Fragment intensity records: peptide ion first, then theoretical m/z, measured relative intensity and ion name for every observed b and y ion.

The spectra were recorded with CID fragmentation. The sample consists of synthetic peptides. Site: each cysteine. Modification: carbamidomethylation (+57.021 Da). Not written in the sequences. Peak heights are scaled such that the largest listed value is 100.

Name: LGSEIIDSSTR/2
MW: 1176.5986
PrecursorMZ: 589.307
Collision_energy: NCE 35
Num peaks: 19
258.145 3 b3
276.167 3 y2
363.199 9 y3
387.187 16 b4
396.217 2 y7(2+)
450.231 26 y4
500.271 26 b5
504.254 4 y9(2+)
532.765 2 y10(2+)
565.258 64 y5
613.356 15 b6
678.342 100 y6
728.383 12 b7
791.426 39 y7
815.415 3 b8
902.447 2 b9
920.468 8 y8
1007.500 7 y9
1064.522 6 y10

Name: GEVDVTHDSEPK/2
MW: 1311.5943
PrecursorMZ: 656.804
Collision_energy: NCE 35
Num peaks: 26
187.071 2 b2
244.166 44 y2
286.140 8 b3
356.667 2 y6(2+)
373.208 3 y3
401.167 18 b4
407.190 4 y7(2+)
456.725 12 y8(2+)
460.240 44 y4
500.235 12 b5
514.238 29 y9(2+)
563.772 100 y10(2+)
575.267 21 y5
583.752 4 b11(2+)
601.283 7 b6
628.294 2 y11(2+)
712.326 40 y6
738.342 9 b7
813.374 99 y7
853.369 57 b8
912.442 25 y8
940.401 8 b9
1027.469 33 y9
1069.443 100 b10
1126.537 9 y10
1166.496 2 b11

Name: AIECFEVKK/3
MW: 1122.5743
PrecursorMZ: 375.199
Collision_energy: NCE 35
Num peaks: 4
185.128 14 b2
405.713 5 y6(2+)
470.234 100 y7(2+)
526.776 8 y8(2+)

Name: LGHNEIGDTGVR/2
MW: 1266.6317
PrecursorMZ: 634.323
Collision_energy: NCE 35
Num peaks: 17
308.172 6 b3
331.209 2 y3
422.215 4 b4
432.257 35 y4
547.283 3 y5
549.270 100 y10(2+)
551.257 13 b5
577.781 13 y11(2+)
604.305 30 y6
664.341 15 b6
717.389 23 y7
721.363 2 b7
836.390 18 b8
846.432 17 y8
937.437 1 b9
960.474 33 y9
1093.527 3 b11

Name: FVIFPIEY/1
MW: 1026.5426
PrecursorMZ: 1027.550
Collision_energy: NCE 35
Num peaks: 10
311.124 2 y2
360.228 3 b3
424.208 1 y3
507.297 5 b4
521.261 100 y4
604.349 6 b5
668.329 55 y5
717.433 19 b6
781.413 13 y6
846.476 51 b7

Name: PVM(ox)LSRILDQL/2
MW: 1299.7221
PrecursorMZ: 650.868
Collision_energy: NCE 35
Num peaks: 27
197.128 3 b2
260.160 7 y2
344.164 12 b3
350.694 1 b6(2+)
375.187 15 y3
407.236 4 b7(2+)
422.748 1 y7(2+)
457.248 5 b4
463.778 5 b8(2+)
479.290 2 y8(2+)
488.271 8 y4
521.292 30 b9(2+)
544.280 6 b5
552.808 4 y9(2+)
585.321 100 b10(2+)
601.356 12 y5
602.342 10 y10(2+)
700.381 10 b6
757.457 7 y6
813.465 26 b7
844.489 15 y7
926.549 72 b8
957.573 16 y8
1041.576 33 b9
1104.608 22 y9
1169.635 2 b10
1203.677 1 y10

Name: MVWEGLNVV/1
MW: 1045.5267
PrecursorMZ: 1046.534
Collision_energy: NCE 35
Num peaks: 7
546.238 2 b4
603.260 2 b5
630.346 3 y6
716.344 10 b6
816.425 14 y7
830.387 14 b7
929.455 100 b8

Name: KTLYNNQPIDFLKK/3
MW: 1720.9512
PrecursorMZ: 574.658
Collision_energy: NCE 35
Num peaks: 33
230.150 2 b2
268.184 1 y4(2+)
275.208 3 y2
310.674 2 b5(2+)
325.697 9 y5(2+)
367.695 22 b6(2+)
388.292 3 y3
430.766 61 y7(2+)
431.725 17 b7(2+)
480.251 8 b8(2+)
494.795 6 y8(2+)
506.297 3 b4
535.360 16 y4
536.793 55 b9(2+)
551.816 8 y9(2+)
594.306 5 b10(2+)
608.838 3 y10(2+)
620.340 25 b5
650.387 30 y5
667.841 4 b11(2+)
690.370 27 y11(2+)
724.383 8 b12(2+)
734.383 18 b6
746.912 4 y12(2+)
763.471 13 y6
788.430 6 b13(2+)
797.435 2 y13(2+)
860.524 100 y7
862.442 36 b7
988.583 1 y8
1102.625 1 y9
1187.605 1 b10
1334.674 1 b11

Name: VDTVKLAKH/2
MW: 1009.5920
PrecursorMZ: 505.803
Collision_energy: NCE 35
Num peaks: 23
156.077 38 y1
215.103 4 b2
272.160 2 b5(2+)
284.172 3 y2
298.698 3 y5(2+)
316.150 9 b3
328.703 3 b6(2+)
348.232 2 y6(2+)
355.209 6 y3
364.221 2 b7(2+)
398.756 46 y7(2+)
415.219 6 b4
428.269 8 b8(2+)
456.269 48 y8(2+)
468.293 15 y4
543.314 8 b5
596.388 18 y5
656.398 22 b6
695.456 7 y6
727.435 45 b7
796.504 7 y7
855.530 100 b8
911.531 58 y8

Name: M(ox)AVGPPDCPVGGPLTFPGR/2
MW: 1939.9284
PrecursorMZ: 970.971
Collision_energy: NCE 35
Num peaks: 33
318.148 3 b3
329.193 17 y3
375.170 2 b4
472.222 2 b5
476.262 22 y4
569.275 2 b6
577.309 10 y5
629.324 3 y12(2+)
684.302 6 b7
686.838 2 y13(2+)
690.393 2 y6
735.364 4 y14(2+)
783.890 98 y15(2+)
787.446 13 y7
812.401 100 y16(2+)
844.333 22 b8
861.935 30 y17(2+)
897.454 5 y18(2+)
901.489 36 y9
941.386 3 b9
1000.557 2 y10
1040.454 18 b10
1097.475 34 b11
1154.497 12 b12
1257.641 18 y12
1364.634 7 b14
1372.668 2 y13
1465.681 14 b15
1469.721 7 y14
1566.773 10 y15
1612.750 23 b16
1623.795 19 y16
1766.824 2 b18

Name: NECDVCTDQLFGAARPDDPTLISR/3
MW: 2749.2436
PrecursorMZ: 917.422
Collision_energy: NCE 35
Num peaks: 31
375.235 3 y3
404.123 4 b3
519.150 5 b4
585.317 8 y10(2+)
618.219 9 b5
620.836 9 y11(2+)
656.354 4 y12(2+)
684.865 20 y13(2+)
686.420 16 y6
758.399 13 y14(2+)
778.249 3 b6
801.446 7 y7
814.941 7 y15(2+)
869.370 7 b15(2+)
879.297 11 b7
936.484 12 y17(2+)
975.409 2 b17(2+)
987.008 29 y18(2+)
994.324 2 b8
1013.526 12 y9
1032.923 4 b18(2+)
1067.023 100 y19(2+)
1116.557 24 y20(2+)
1122.383 1 b9
1169.627 1 y10
1174.071 33 y21(2+)
1188.515 2 b21(2+)
1235.467 2 b10
1245.057 3 b22(2+)
1254.086 47 y22(2+)
1382.535 2 b11

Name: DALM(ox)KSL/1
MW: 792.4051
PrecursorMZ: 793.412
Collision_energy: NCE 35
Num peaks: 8
300.155 25 b3
347.229 27 y3
447.191 100 b4
494.264 22 y4
575.286 40 b5
607.348 15 y5
662.318 94 b6
678.385 53 y6

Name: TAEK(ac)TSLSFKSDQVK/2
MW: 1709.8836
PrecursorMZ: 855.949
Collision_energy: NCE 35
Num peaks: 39
246.181 1 y2
302.135 3 b3
374.240 11 y3
387.206 1 b7(2+)
426.235 2 y7(2+)
430.722 4 b8(2+)
469.751 3 y8(2+)
472.240 21 b4
489.267 9 y4
526.293 3 y9(2+)
568.303 10 b10(2+)
569.809 4 y10(2+)
573.288 8 b5
576.299 39 y5
611.819 4 b11(2+)
620.333 4 y11(2+)
660.320 6 b6
669.333 5 b12(2+)
704.394 37 y6
705.385 65 y12(2+)
733.362 8 b13(2+)
769.907 64 y13(2+)
773.404 15 b7
782.896 8 b14(2+)
805.425 12 y14(2+)
851.462 1 y7
860.436 1 b8
938.494 100 y8
1007.504 5 b9
1051.578 39 y9
1135.599 3 b10
1138.610 89 y10
1222.631 12 b11
1239.658 76 y11
1337.658 44 b12
1409.763 8 y12
1465.717 12 b13
1538.806 3 y13
1564.785 15 b14